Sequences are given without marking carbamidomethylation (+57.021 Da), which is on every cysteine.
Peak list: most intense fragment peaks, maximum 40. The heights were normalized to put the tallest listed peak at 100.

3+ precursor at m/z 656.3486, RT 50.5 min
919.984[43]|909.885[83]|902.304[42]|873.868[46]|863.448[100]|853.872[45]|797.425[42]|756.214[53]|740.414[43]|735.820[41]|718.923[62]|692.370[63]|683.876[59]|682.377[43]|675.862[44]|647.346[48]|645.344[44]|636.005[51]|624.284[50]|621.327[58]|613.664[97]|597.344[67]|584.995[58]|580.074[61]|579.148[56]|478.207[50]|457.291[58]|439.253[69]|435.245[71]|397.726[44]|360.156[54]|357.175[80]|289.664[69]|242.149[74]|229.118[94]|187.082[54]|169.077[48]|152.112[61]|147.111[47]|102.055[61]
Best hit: GALDMLTKVMALELGPHK(+43.01), unlikely; alternatively GALDMLTK(+43.01)VMALELGPHK, unlikely
The fragments leave the site open.
Identified fragments, taking the likeliest candidate: 683.88 = y_12²⁺, 740.41 = y_13²⁺, 863.45 = y_15²⁺, 919.98 = y_16²⁺, 613.66 = y_16³⁺, 242.15 = b_3, 357.18 = b_4, 797.43 = y_14-NH3²⁺, 102.06 = imm(E)

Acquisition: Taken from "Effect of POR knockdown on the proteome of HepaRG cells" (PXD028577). The sample was prepared from Homo sapiens. Sample conditions: strain: HepaRG; material: differentiated HepaRG cells; genotype: vector control. The proteins were cleaved with trypsin. The instrument used was 6550 iFunnel Q-TOF LC/MS.